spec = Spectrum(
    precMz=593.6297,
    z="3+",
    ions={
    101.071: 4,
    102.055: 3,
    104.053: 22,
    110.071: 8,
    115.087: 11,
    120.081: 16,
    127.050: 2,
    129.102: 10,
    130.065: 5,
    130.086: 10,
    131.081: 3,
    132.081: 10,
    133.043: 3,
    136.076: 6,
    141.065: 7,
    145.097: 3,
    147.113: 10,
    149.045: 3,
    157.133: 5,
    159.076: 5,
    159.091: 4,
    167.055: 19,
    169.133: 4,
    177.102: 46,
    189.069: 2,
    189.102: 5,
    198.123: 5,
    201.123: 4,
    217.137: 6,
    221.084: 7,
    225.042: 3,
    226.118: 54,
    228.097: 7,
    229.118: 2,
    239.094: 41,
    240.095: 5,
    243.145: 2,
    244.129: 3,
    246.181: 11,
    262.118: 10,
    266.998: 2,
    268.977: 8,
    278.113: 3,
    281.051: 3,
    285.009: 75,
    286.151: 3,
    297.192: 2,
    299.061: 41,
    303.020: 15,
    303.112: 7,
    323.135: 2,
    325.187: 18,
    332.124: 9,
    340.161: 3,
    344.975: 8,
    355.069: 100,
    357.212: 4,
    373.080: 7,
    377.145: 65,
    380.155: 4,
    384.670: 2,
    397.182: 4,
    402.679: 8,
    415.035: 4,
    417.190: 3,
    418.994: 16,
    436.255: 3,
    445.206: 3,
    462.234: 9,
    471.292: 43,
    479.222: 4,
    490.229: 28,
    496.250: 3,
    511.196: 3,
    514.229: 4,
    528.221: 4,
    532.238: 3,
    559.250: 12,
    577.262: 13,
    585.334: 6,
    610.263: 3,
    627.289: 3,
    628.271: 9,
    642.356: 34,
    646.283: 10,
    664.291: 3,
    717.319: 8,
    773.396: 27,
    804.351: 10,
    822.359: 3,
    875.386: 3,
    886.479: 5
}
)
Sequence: [Carbamidomethyl]-FGDLSSASAIMGNPQVK (75%)
Observed mass: 1777.867 Da
Ion assignments:
y1 147.113
y2 246.181
y4 471.292
y5 585.334
y6 642.356
y7 773.396
y8 886.479
b2 262.118
b3 377.145
b4 490.229
b5 577.262
b6 664.291
b8 822.359
y1-H2O 129.102
y1-NH3 130.086
y3-NH3 357.212
b5-H2O 559.250
b6-H2O 646.283
b7-H2O 717.319
b8-H2O 804.351
b9-H2O 875.386
a1 177.102
a4 462.234
internal MGN 303.112
internal PQV 325.187
internal NPQ 340.161
internal GNPQ 397.182
imm. Q 101.071
imm. M 104.053
imm. F 120.081

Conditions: The sample comes from Rattus norvegicus. Digested with trypsin.